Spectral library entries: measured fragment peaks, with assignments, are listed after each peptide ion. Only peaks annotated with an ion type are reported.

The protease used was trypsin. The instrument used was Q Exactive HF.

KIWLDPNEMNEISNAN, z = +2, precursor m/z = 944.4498
133.061(56) y1;
159.092(44) W immonium;
186.087(53) y2-18;
187.071(28) y2-17;
204.097(72) y2;
242.186(39) b2;
273.120(55) int(SNA);
341.145(77) int(PNE);
388.147(26) y4-17;
415.196(54) int(WLD);
428.263(30) b3;
472.186(29) int(PNEM);
541.346(28) b4;
656.380(100) b5;
715.271(67) int(PNEMNE);
996.504(28) b8;
1127.545(31) b9;
1370.632(36) b11
ID confidence: 0.99

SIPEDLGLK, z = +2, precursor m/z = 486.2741
129.103(19) y1-18;
130.086(13) y1-17;
147.113(17) y1;
173.129(100) a2;
199.109(10) int(PE-28);
201.124(8) b2;
227.104(9) int(PE);
286.141(10) int(DLG);
317.219(11) y3;
342.130(35) int(PED);
430.302(21) y4;
545.328(15) y5;
674.378(12) y6;
771.429(28) y7
ID confidence: 0.99

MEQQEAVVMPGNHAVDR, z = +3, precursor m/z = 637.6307
175.119(53) y1;
233.095(19) a2;
261.091(24) b2;
300.156(14) int(EAV);
433.215(26) y8(2+);
460.252(14) y4;
597.306(15) y5;
768.364(26) y7;
865.423(100) y8;
996.472(35) y9;
1095.521(23) y10
ID confidence: 0.99